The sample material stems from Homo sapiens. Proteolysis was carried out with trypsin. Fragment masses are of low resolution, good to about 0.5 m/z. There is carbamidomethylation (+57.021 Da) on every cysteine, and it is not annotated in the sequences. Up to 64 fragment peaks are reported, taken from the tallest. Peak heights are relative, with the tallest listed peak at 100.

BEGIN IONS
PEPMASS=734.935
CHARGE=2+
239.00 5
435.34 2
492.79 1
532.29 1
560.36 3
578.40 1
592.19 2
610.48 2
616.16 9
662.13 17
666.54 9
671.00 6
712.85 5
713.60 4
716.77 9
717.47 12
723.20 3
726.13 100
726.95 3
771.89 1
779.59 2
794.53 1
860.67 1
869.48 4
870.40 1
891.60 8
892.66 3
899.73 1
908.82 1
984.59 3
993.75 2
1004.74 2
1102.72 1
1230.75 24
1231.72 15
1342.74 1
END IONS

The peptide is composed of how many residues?
It contains 13 residues.

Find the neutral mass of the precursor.
1467.855 Da, from (m/z − 1.00728) × 2.

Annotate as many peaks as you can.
{"239.00": "b2", "560.36": "b5-H2O", "610.48": "y5", "616.16": "y11^2", "662.13": "b12^2", "666.54": "y12^2", "726.13": "p-H2O^2", "891.60": "y8", "892.66": "y8 iso1", "1230.75": "y11", "1231.72": "y11 iso1"}

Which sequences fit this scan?
HTPELPLAPRPLK
P(correct): 0.99

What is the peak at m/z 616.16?
The ion y11^2 accounts for m/z 616.16: the last 11 residues (PELPLAPRPLK), charge 2+.